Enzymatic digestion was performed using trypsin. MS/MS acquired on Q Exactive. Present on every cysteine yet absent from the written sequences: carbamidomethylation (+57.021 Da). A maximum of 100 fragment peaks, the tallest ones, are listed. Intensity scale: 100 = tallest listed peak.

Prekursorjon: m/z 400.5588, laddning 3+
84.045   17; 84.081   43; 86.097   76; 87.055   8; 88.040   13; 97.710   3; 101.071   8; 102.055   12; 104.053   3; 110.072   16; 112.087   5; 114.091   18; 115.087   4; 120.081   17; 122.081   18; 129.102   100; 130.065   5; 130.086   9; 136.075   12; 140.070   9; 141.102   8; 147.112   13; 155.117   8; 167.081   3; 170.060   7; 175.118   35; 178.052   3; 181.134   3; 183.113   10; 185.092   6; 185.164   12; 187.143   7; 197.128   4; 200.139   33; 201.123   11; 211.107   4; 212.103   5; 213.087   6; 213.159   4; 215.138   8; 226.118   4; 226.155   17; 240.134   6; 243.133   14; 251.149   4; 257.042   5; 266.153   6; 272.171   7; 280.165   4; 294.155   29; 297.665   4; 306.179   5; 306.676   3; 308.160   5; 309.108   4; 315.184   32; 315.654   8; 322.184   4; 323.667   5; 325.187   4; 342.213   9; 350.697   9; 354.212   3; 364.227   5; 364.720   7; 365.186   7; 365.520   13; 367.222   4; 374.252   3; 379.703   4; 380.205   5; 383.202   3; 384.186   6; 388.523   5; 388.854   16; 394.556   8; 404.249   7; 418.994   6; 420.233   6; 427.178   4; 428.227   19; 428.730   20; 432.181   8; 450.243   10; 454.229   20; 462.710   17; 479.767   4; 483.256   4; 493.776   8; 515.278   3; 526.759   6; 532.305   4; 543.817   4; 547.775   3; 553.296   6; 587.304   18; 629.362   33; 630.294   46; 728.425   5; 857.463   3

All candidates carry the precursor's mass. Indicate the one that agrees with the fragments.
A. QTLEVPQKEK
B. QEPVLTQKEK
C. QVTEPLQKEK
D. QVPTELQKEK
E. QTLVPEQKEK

Answer: A
Count the b and y ions that match: 8 for A, 4 for B, 3 for C, 4 for D and 5 for E.

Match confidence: secure
Fragment ions: 84.05 -> Imm-E-H2O, 84.08 -> Imm-K-NH3, 86.10 -> Imm-L/I, 101.07 -> a1, 102.06 -> Imm-E, 129.10 -> y1-H2O, 130.09 -> y1-NH3, 147.11 -> y1, 212.10 -> b2-H2O, 213.09 -> b2-NH3, 306.18 -> y5-H2O^2, 306.68 -> y5-NH3^2, 315.18 -> y5^2, 325.19 -> b3-H2O, 354.21 -> PQK internal, 364.72 -> y6^2, 394.56 -> parent-H2O^3, 404.25 -> y3, 420.23 -> y7-H2O^2, 454.23 -> b4-H2O, 483.26 -> PQKE internal, 515.28 -> y4-NH3, 532.31 -> y4, 553.30 -> b5-H2O, 629.36 -> y5, 728.43 -> y6, 857.46 -> y7